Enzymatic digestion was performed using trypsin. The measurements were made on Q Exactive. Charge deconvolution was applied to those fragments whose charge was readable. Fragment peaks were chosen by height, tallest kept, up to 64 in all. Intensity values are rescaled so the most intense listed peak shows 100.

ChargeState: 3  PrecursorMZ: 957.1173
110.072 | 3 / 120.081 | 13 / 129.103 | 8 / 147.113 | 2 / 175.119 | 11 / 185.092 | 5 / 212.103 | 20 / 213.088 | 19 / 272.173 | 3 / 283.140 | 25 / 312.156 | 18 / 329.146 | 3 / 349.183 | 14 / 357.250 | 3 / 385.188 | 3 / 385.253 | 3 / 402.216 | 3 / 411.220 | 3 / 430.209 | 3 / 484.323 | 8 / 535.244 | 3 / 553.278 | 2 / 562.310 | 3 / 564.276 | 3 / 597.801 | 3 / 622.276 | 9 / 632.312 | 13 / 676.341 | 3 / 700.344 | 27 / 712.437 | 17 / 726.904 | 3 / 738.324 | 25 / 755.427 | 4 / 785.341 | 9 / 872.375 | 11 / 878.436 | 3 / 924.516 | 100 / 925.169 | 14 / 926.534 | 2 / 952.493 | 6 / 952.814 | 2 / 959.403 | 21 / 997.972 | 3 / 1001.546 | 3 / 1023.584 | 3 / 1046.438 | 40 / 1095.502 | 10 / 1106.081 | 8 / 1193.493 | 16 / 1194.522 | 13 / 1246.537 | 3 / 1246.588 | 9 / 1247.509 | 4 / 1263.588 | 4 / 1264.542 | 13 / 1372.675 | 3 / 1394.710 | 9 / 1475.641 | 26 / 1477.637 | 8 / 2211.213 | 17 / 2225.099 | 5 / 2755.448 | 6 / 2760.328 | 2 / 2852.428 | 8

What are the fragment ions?
175.119 y1 +R
349.183 y3 +SS
535.244 y5 +AD
622.276 y6 +S
785.341 y7 +Y
872.375 y8 +S
959.403 y9 +S
1046.438 y10 +S
1193.493 y11 +F
1264.542 y12 +A
1475.641 y14 +PN
738.324 y14 2+
700.344 b6
597.801 b11 2+
1394.710 b13 +SL
1246.537 y12-H2O
1247.509 y12-NH3
632.312 b12-H2O 2+
185.092 internal-PS
212.103 internal-NP
283.140 internal-PNA
430.209 internal-PNAF
110.072 H immonium
120.081 F immonium

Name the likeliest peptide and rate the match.
* FTISHNPPSNVSLPNAFSSSYSADSSR, 99%

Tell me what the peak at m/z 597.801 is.
It is b11 2+ at m/z 597.801: the first 11 residues (FTISHNPPSNV), charge 2+.

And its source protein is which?
Flagellar Member 4 (Tb08.6H23.220, Q57U50), residues 1534 to 1560.

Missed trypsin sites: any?
No, none.

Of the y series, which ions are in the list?
y1, y3, y5, y6, y7, y8, y9, y10, y11, y12 and y14.